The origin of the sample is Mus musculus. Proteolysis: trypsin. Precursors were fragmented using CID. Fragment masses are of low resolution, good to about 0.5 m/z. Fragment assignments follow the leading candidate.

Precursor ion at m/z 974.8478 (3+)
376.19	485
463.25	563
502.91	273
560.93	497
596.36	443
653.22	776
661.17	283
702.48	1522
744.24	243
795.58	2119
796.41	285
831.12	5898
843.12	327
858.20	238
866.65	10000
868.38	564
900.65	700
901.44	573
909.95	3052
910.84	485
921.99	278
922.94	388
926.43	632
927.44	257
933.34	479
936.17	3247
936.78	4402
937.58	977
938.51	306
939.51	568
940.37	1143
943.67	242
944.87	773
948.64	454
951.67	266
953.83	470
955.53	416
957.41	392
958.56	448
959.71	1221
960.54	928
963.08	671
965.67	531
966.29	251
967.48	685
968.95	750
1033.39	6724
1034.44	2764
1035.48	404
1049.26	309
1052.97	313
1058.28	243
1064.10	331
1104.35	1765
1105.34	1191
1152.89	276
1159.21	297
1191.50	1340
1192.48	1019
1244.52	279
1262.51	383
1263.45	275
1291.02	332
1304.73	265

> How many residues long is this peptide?
Residues: 25.

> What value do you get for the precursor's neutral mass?
The expression (m/z − 1.00728) × 3 evaluates to 2921.522 Da.

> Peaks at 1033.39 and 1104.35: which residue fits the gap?
Delta = 70.96; match: alanine (A) (residue mass 71.04).

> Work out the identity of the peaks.
y1 +K[+229.1629] at 376.19, y2 +S at 463.25, y7 at 1033.39, y8 +A at 1104.35, y10 +AS at 1262.51, b11 at 1304.73, b12 2+ +V at 702.48, b14 2+ +DA at 795.58, b15 2+ +A at 831.12, b17 2+ +AS at 909.95, y10-H2O at 1244.52, y15 2+ or b16 2+ at 866.65, y6 or b7 at 936.17, y9 or b10 at 1191.50, y7 isotope at 1034.44, y8 isotope at 1105.34, y10 isotope at 1263.45

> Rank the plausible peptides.
[+229.1629]-YNTAADALAALVDAAASAPQMDVSK[+229.1629] 0.99

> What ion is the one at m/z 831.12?
For m/z 831.12, the assignment is b15 2+: the first 15 residues (YNTAADALAALVDAA), charge 2+.